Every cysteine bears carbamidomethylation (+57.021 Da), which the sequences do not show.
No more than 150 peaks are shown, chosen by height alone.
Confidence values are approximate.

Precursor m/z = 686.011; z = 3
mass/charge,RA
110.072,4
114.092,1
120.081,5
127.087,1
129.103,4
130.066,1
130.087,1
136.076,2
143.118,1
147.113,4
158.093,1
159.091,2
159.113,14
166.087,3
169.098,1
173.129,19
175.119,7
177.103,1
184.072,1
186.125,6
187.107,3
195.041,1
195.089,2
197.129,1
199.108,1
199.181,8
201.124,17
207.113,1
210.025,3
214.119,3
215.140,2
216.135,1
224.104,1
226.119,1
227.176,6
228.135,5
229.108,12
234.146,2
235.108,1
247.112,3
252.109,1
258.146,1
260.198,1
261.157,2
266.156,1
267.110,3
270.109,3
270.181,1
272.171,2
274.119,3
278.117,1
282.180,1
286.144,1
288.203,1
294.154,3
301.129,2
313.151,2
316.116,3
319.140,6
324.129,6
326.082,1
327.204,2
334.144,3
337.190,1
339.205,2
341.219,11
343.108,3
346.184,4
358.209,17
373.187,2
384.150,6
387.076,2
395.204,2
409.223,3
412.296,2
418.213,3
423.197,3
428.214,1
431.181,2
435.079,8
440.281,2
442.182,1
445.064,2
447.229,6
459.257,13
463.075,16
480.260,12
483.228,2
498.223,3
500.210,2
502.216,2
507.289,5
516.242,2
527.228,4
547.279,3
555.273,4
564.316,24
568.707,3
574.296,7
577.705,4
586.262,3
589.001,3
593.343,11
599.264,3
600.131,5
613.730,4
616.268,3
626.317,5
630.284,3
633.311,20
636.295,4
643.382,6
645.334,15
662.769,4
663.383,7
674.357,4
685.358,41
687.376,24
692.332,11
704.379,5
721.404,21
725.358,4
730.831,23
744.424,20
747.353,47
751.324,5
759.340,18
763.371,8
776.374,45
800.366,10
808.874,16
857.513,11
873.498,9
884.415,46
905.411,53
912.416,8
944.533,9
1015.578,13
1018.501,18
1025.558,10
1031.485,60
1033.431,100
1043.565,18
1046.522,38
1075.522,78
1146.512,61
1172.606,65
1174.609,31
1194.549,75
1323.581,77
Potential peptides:
1. ILNVVGHEYFHNWTGNR | 99%
Modifications: none | Calculated mass: 2055.0075 Da | Explained intensity: 34% | Cleavages seen: 14 of 16 | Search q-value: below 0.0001 | Precursor neutral mass: 2055.011 Da
Ion assignments: 110.072 = imm. H | 120.081 = imm. F | 136.076 = imm. Y | 158.093 = y(1)-17 | 159.091 = imm. W | 175.119 = y(1) | 199.181 = a(2) | 227.176 = b(2) | 294.154 = internal-VGH | 324.129 = internal-GHE | 327.204 = internal-LNV | 341.219 = b(3) | 346.184 = y(3) | 423.197 = internal-VGHE | 447.229 = y(4) | 516.242 = y(8)(2+) | 633.311 = y(5) | 730.831 = y(11)(2+) | 747.353 = y(6) | 759.340 = y(12)(2+) | 800.366 = y(13)-17(2+) | 808.874 = y(13)(2+) | 884.415 = y(7) | 1031.485 = y(8) | 1172.606 = b(10) | 1194.549 = y(9) | 1323.581 = y(10)

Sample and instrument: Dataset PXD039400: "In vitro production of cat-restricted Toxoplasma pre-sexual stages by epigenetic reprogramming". The study's record names Homo sapiens and Toxoplasma gondii RH. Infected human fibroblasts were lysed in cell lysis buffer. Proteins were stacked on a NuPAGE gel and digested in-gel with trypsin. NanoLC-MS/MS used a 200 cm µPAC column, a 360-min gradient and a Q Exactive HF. Sample conditions: strain: RH AP2XII-1 mAID / AP2XI-2 mAID; material: infected human foreskin fibroblast cells; genotype: AP2XII-1 and AP2XI-2 conditional double knockdown (auxin-inducible degron); treatment: indole-3-acetic acid (AP2 depletion); time: 48 h; medium: DMEM with 10% fetal bovine serum. Proteins were cut into peptides with trypsin. The experiment used Q Exactive HF as its mass spectrometer.